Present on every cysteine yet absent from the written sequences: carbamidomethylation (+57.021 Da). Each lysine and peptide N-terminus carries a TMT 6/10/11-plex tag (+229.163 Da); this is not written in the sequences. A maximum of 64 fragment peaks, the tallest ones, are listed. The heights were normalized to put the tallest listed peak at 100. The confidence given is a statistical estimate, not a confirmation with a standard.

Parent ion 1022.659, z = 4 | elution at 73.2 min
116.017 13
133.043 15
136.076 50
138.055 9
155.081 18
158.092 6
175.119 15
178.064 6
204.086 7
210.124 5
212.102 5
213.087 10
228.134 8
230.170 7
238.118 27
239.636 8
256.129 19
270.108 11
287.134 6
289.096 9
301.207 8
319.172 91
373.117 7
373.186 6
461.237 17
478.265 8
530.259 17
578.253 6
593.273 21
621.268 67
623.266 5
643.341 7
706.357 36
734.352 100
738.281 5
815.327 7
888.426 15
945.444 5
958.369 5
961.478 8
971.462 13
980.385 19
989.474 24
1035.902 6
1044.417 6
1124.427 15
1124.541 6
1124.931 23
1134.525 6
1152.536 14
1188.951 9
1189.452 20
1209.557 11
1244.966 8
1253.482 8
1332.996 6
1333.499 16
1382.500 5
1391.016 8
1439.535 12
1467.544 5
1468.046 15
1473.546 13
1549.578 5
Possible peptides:
#1 ACCLPGTYGPDCQECQGGSERPCSGNGYCSGDGSR picked at isotope +2 (fairly high)
#2 ACCLPGTYGPDCQ(+0.98)ECQGGSERPCSGNGYCSGDGSR picked at isotope +1 (very low)
Either deamidation, or the instrument picked a heavier isotope.
Modified residues: only the fixed ones
Formula: C156[13C]4H246N51[15N]O62S6
Monoisotopic mass: 4084.6124 Da
Matched intensity: 83%
Backbone bonds with an ion: 20 of 34
Order taken from the database: P5-G6, P10-D11, C12-Q13, G17-E20, P22-N26, G27-Y28, S30-D32, G33-S34
Marked peaks (best match): 133.043 -> imm(C(cam)) | 136.076 -> imm(Y) | 155.081 -> int. PG | 158.092 -> y1-NH3 | 175.119 -> y1 | 213.087 -> int. PD | 230.170 -> whole tag | 238.118 -> int. PGT-H2O | 256.129 -> int. PGT | 270.108 -> int. GPD | 289.096 -> int. CQ | 301.207 -> b1 | 319.172 -> y3 | 373.117 -> int. PDC | 461.237 -> b2 | 578.253 -> y6 | 593.273 -> a3 | 621.268 -> b3 | 706.357 -> a4 | 734.352 -> b4 | 738.281 -> y7 | 815.327 -> y15^2 | 888.426 -> b6 | 958.369 -> y9 | 961.478 -> a7 | 971.462 -> b7-H2O | 980.385 -> y19^2 | 989.474 -> b7 | 1035.902 -> y20-NH3^2 | 1044.417 -> y20^2 | 1124.427 -> y21^2 | 1124.541 -> a8 | 1124.931 -> y21^2 isotope | 1134.525 -> b8-H2O | 1152.536 -> b8 | 1188.951 -> y22^2 | 1189.452 -> y22^2 isotope | 1209.557 -> b9 | 1332.996 -> y24^2 | 1333.499 -> y24^2 isotope | 1467.544 -> y27^2 | 1468.046 -> y27^2 isotope | 1473.546 -> y14

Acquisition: Species sampled: Mus musculus. Conditions of this sample: material: primary lung fibroblasts; tmt channels: control, hypoosmotic, hyperosmotic, low temperature, high temperature (duplicates) mixed in one run. Cleaved with trypsin. How were the spectra acquired? On Q Exactive, using HCD.